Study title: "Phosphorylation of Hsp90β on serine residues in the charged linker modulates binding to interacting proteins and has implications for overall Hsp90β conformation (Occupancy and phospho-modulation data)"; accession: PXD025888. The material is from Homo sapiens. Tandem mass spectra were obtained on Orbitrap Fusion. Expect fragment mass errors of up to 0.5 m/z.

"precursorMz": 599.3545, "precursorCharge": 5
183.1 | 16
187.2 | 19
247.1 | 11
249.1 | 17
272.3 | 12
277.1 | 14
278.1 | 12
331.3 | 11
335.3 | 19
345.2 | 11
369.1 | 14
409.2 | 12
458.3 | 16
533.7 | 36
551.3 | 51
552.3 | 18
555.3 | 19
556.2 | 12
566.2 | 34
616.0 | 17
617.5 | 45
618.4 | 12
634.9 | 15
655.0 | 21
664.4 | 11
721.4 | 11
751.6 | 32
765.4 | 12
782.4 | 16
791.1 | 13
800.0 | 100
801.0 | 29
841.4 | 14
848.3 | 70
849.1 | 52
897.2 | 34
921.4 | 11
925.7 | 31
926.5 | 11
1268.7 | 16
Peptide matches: no reliable match
Observed mass: 2991.736 Da